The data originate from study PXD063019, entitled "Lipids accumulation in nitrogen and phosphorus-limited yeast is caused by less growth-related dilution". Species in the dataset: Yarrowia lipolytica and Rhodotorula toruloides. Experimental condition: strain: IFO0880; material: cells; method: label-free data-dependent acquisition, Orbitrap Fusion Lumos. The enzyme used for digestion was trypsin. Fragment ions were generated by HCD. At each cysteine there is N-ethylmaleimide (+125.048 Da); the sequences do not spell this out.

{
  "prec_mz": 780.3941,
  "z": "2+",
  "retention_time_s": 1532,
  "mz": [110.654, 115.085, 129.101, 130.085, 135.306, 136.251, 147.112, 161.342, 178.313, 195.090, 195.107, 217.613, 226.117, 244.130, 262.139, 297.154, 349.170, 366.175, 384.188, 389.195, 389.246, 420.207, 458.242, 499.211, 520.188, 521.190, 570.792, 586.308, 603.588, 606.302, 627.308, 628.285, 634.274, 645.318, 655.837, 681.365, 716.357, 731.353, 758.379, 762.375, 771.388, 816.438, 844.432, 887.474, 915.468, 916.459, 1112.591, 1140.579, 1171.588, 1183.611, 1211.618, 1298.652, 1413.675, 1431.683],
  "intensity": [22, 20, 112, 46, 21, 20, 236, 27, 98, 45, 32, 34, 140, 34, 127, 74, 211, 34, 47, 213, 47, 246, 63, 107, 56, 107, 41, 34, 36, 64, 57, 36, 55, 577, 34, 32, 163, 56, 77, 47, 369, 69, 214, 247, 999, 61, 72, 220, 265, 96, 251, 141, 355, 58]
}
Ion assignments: 147.112: y1, 262.139: y2, 349.170: y3, 420.207: y4, 645.318: y6, 716.357: y7, 1171.588: y12, 586.308: y12^2, 389.195: b3, 731.353: b7, 366.175: b7^2, 844.432: b8, 915.468: b9, 458.242: b9^2, 1140.579: b11, 570.792: b11^2, 1211.618: b12, 606.302: b12^2, 1298.652: b13, 1413.675: b14, 129.101: y1-H2O, 130.085: y1-NH3, 244.130: y2-H2O, 627.308: y6-H2O, 628.285: y6-NH3, 655.837: y13-NH3^2, 816.438: a8, 887.474: a9, 1112.591: a11, 771.388: precursor-H2O^2, 226.117: int. PQ, 297.154: int. APQ, 384.188: int. PQAS, 499.211: int. PQASD
First choice: MTRPGSTIAPQASDK, probability 99%
Modifications: none | Formula: C64H110N20O23S | Calculated monoisotopic mass: 1558.7773 Da | Precursor mass error: -2.4 ppm | Cleavages seen: 8 of 14 | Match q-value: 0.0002